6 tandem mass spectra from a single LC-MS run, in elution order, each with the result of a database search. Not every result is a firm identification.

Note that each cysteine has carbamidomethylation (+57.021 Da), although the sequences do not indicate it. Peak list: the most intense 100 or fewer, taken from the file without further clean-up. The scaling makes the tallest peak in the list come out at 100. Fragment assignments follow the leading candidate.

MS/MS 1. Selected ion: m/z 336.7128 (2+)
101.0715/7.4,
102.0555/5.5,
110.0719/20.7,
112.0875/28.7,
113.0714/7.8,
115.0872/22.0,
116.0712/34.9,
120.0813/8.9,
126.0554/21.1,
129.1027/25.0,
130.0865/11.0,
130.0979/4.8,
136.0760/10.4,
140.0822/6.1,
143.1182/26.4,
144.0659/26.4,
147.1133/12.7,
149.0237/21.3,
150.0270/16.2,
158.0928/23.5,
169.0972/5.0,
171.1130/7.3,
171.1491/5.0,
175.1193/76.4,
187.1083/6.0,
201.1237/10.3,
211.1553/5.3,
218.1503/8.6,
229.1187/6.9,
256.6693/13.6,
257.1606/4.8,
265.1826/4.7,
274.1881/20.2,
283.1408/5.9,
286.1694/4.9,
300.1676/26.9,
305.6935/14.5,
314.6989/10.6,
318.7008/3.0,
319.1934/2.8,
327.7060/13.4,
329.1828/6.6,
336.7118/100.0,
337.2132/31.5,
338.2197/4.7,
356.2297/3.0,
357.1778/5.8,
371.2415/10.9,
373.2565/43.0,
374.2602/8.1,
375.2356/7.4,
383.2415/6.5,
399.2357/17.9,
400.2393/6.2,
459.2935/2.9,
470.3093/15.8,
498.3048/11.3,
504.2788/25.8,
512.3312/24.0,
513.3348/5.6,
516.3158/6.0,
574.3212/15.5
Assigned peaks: {"175.12": "y1 +R", "274.19": "y2 +V", "373.26": "y3 +V", "300.17": "b4", "399.24": "b5 +V", "498.30": "b6 +V", "158.09": "y1-NH3", "257.16": "y2-NH3", "356.23": "y3-NH3", "169.10": "b2-NH3", "283.14": "b4-NH3", "371.24": "a5", "470.31": "a6", "327.71": "prec-H2O++", "336.71": "prec++", "112.09": "imm R-NH3", "337.21": "prec++ isotope", "374.26": "y3 isotope", "400.24": "b5 isotope"}
Sequence: KGGGVVR - 75%

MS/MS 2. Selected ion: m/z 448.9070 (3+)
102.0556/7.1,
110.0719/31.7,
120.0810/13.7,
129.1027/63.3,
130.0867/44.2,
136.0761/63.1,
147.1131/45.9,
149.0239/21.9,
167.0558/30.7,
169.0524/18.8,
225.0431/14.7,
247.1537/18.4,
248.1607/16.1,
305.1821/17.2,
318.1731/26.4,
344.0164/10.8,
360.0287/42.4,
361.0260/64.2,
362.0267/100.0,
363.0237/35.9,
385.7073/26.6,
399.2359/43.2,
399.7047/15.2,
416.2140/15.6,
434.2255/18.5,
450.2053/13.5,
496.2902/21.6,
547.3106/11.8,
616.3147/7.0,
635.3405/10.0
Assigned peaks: {"147.11": "y1 +K", "248.16": "y2 +T", "305.18": "y3 +G", "434.23": "y4 +E", "547.31": "y5 +I", "616.31": "y10++", "635.34": "b5", "318.17": "b5++", "399.70": "b6++ +Y", "129.10": "y1-H2O", "130.09": "y1-NH3", "416.21": "y4-H2O", "102.06": "imm E", "110.07": "imm H", "136.08": "imm Y"}
Sequence: LNRHNYIEGTK - 99%

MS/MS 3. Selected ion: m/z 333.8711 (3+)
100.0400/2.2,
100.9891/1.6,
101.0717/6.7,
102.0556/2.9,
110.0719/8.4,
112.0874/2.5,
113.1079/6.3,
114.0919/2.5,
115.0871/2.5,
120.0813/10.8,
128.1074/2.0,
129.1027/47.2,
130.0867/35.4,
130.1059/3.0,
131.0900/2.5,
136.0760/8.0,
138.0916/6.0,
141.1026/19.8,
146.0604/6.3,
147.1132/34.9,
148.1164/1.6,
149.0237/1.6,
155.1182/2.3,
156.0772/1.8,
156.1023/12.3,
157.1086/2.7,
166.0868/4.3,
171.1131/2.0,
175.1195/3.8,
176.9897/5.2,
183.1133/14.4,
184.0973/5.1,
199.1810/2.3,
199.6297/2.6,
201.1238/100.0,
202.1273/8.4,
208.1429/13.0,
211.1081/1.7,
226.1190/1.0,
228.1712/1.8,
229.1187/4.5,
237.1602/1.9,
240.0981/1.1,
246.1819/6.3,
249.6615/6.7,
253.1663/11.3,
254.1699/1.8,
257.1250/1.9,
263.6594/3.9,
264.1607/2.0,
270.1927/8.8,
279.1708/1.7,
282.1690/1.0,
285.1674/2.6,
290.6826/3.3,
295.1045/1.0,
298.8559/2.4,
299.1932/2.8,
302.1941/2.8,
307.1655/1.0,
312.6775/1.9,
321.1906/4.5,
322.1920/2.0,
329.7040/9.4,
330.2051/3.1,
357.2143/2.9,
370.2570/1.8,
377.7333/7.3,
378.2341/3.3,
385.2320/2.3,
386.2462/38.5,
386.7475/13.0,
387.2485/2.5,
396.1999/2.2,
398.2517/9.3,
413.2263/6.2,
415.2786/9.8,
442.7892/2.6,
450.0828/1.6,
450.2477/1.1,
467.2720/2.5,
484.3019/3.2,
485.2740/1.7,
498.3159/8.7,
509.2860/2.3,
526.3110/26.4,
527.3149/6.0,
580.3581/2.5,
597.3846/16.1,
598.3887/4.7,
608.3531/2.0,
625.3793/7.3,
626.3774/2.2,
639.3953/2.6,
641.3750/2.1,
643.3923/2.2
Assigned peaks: {"147.11": "y1 +K", "246.18": "y2 +V", "329.70": "y5++ +RQQ", "386.25": "y6++ +L", "442.79": "y7++ +L", "229.12": "b2 +DL", "129.10": "y1-H2O", "130.09": "y1-NH3", "228.17": "y2-H2O", "357.21": "y3-NH3", "485.27": "y4-NH3", "641.38": "y5-NH3", "321.19": "y5-NH3++", "377.73": "y6-NH3++", "211.11": "b2-H2O", "608.35": "b5-H2O", "201.12": "a2", "257.13": "internal QQ", "270.19": "internal LR", "285.17": "internal RQ", "398.25": "internal LRQ", "413.23": "internal RQQ", "526.31": "internal LRQQ", "101.07": "imm Q", "112.09": "imm R-NH3", "130.11": "y1-H2O isotope", "131.09": "y1-NH3 isotope", "148.12": "y1 isotope", "202.13": "a2 isotope", "330.21": "y5++ isotope", "378.23": "y6-NH3++ isotope", "386.75": "y6++ isotope", "387.25": "y6++ 2nd isotope", "527.31": "internal LRQQ isotope"}
Sequence: DLLRQQVK - 90%

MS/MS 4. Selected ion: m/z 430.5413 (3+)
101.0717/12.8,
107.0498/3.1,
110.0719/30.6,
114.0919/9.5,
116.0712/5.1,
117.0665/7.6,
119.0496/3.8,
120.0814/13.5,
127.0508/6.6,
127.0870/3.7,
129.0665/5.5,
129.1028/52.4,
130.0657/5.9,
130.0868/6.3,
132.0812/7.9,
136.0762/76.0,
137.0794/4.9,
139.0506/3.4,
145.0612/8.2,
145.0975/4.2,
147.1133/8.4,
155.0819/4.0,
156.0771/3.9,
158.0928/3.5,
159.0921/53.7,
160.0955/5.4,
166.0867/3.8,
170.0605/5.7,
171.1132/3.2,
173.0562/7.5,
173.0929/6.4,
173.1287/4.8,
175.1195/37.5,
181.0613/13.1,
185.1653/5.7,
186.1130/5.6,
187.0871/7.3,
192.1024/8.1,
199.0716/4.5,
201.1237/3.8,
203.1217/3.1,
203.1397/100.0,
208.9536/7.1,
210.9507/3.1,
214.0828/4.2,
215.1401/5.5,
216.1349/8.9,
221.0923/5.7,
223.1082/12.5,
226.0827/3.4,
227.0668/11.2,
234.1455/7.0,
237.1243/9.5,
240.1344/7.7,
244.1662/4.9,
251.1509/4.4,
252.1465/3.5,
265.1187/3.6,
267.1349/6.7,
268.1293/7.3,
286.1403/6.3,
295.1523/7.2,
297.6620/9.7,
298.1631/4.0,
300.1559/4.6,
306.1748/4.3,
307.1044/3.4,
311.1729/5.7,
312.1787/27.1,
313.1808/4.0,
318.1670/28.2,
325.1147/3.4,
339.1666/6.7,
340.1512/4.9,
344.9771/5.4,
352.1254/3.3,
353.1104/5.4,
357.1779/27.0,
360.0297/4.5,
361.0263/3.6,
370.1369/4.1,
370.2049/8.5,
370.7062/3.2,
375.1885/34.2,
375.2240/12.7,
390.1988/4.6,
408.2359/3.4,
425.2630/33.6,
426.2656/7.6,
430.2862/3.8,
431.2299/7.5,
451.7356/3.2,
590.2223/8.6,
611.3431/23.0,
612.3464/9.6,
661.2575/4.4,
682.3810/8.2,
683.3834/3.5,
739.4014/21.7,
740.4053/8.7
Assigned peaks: {"175.12": "y1 +R", "312.18": "y2 +H", "425.26": "y3 +L", "611.34": "y4 +W", "306.17": "y4++", "682.38": "y5 +A", "739.40": "y6 +G", "370.20": "y6++", "451.74": "y7++ +Y", "158.09": "y1-NH3", "295.15": "y2-NH3", "408.24": "y3-NH3", "297.66": "y4-NH3++", "226.08": "b2-H2O", "227.07": "b2-NH3", "370.14": "b4-H2O", "590.22": "b6-H2O", "661.26": "b7-H2O", "101.07": "a1", "110.07": "imm H", "136.08": "imm Y", "159.09": "imm W", "137.08": "imm Y isotope", "160.10": "imm W isotope", "298.16": "y4-NH3++ isotope", "313.18": "y2 isotope", "370.71": "y6++ isotope", "426.27": "y3 isotope", "612.35": "y4 isotope", "683.38": "y5 isotope", "740.41": "y6 isotope"}
Sequence: QDGSYGAWLHR - 99%

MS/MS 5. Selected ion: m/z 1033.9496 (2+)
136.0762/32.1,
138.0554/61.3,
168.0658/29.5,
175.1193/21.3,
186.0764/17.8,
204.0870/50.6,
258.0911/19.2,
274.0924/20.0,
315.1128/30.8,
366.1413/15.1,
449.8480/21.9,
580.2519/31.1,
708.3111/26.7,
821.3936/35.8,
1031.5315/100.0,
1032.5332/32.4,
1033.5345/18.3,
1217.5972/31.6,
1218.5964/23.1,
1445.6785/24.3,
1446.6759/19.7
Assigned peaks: {"175.12": "y1 +R", "580.25": "y5", "708.31": "y6 +Q", "821.39": "y7 +L", "1031.53": "y9 +PI", "1217.60": "y11 +GE", "1445.68": "y13 +NN", "315.11": "b3 +CGP", "258.09": "internal PC", "1032.53": "y9 isotope", "1033.53": "y9 2nd isotope", "1218.60": "y11 isotope", "1446.68": "y13 isotope"}
Sequence: CGPCFNNGEPILQGTSCR - 90%

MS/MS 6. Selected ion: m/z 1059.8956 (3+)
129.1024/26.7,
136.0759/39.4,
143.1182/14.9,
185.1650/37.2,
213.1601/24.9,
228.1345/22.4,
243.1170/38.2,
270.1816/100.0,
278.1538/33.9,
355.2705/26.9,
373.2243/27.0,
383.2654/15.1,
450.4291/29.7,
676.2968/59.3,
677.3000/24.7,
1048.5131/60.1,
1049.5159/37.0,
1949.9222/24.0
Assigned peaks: {"278.15": "y2 +MK", "676.30": "y6", "1048.51": "y9 +PFK", "1949.92": "y18", "213.16": "b2 +LV", "270.18": "b3 +G", "383.27": "b4 +I", "129.10": "y1-H2O", "185.17": "a2", "355.27": "a4", "228.13": "internal VQ", "373.22": "internal PFK", "136.08": "imm Y", "677.30": "y6 isotope", "1049.52": "y9 isotope"}
Sequence: LVGIVQALYLGTPASFEAAVEPFKPDADMK - 60%

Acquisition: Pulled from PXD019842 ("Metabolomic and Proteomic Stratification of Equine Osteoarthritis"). The sample was taken from Equus caballus. Sample details: material: synovial fluid; extract: ProteoMiner depleted. Digested with trypsin. Analysis was carried out on Q Exactive.